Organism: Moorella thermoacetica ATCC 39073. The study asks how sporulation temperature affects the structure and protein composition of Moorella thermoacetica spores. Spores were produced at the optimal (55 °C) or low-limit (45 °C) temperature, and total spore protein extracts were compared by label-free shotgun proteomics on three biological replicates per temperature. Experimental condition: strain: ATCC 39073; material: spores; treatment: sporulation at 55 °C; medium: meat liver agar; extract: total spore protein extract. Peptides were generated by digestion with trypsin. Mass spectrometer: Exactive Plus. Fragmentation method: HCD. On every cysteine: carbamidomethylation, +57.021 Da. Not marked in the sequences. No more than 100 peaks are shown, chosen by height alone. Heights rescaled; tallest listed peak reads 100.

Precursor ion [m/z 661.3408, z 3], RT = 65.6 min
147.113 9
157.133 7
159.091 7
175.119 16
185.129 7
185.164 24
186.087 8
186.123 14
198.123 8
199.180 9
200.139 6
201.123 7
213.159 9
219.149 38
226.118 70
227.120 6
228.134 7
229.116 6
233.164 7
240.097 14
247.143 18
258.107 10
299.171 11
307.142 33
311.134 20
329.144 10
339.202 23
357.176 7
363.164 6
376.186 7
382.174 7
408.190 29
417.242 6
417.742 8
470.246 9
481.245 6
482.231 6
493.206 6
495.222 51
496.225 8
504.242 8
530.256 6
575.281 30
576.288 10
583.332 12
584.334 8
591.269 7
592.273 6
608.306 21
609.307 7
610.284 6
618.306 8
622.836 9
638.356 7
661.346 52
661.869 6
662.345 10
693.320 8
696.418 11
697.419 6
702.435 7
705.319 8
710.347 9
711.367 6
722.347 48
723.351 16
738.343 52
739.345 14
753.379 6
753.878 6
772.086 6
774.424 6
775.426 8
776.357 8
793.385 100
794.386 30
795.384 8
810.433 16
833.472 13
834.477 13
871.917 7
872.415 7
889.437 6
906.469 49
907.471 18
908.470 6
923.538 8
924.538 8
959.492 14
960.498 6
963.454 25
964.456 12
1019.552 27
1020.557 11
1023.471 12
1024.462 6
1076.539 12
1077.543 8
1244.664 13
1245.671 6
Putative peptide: FVEQAYPQLIANLSTCK, 0.99
Modifications: only the fixed ones
Formula: C89H140N22O27S
Precursor error: +1.3 ppm
Backbone bonds with an ion: 14 of 16
Protein match: Ferredoxin hydrogenase (Moth_1883, Q2RHA6)
Protein positions: 185-201
Fragment assignments: 147.113 (y1); 157.133 (int IA-CO); 185.129 (int IA); 186.087 (int AN); 198.123 (int PQ-CO); 200.139 (int NL-CO); 201.123 (int LS); 219.149 (a2); 226.118 (int PQ); 227.120 (int PQ+i); 228.134 (int NL); 229.116 (int VE); 240.097 (int EQ-H2O); 247.143 (b2); 258.107 (int EQ); 299.171 (int IAN); 307.142 (y2); 311.134 (int EQA-H2O); 329.144 (int EQA); 339.202 (int PQL); 357.176 (int VEQ); 363.164 (int QAY); 376.186 (b3); 408.190 (y3); 495.222 (y4); 496.225 (y4+i); 504.242 (b4); 575.281 (b5); 576.288 (b5+i); 608.306 (y5); 609.307 (y5+i); 622.836 (y11(2+)); 705.319 (y6-NH3); 710.347 (a6); 722.347 (y6); 723.351 (y6+i); 738.343 (b6); 739.345 (b6+i); 776.357 (y7-NH3); 793.385 (y7); 794.386 (y7+i); 795.384 (y7+2i); 889.437 (y8-NH3); 906.469 (y8); 907.471 (y8+i); 908.470 (y8+2i); 963.454 (b8); 964.456 (b8+i); 1019.552 (y9); 1020.557 (y9+i); 1076.539 (b9); 1077.543 (b9+i); 1244.664 (y11); 1245.671 (y11+i)